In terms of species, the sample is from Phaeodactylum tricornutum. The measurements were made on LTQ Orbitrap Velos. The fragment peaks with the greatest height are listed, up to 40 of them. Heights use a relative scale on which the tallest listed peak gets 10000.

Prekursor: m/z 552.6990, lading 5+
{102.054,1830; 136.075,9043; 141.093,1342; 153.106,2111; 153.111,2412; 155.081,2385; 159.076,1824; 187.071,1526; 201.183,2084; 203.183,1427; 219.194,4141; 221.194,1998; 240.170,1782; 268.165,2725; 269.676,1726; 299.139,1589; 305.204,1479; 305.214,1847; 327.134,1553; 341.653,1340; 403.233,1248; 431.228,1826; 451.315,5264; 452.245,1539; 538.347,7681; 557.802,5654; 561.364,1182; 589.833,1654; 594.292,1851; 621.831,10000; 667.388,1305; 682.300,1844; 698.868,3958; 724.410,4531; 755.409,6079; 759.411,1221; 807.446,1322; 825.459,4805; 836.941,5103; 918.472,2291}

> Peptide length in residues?
It has 16 residues.

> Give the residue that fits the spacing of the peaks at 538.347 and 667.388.
Difference 129.041, in line with glutamate (E) (residue mass 129.043).

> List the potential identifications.
  [+304.2054]-M[+15.9949]DDK[+304.2054]QPGIYYVTGESK[+304.2054]	0.99

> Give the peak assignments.
E immonium (102.05) | Y immonium (136.08) | internal PG (155.08) | internal TG (159.08) | internal GE (187.07) | internal PGI (268.17) | y2++ (269.68) | internal YY-CO (299.14) | intact tag (305.21) | internal YY (327.13) | internal PGIY (431.23) | y1+ (451.32) | b1+ (452.25) | y2+ (538.35) | b4++ (557.80) | internal K[+304.2054]Q (561.36) | internal PGIYY (594.29) | b5++ (621.83) | y3+ (667.39) | b3+ (682.30) | b7++ (698.87) | y4+ (724.41) | b8++ (755.41) | y11++ (759.41) | y5-H2O+ (807.45) | y5+ (825.46) | b9++ (836.94) | b10++ (918.47)

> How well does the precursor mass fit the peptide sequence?
Error -1.1 ppm vs. calculated m/z 552.6996.

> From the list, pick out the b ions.
b1, b3, b4, b5, b7, b8, b9 and b10.

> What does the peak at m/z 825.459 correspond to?
m/z 825.459 is y5+: the last 5 residues (TGESK), charge 1+.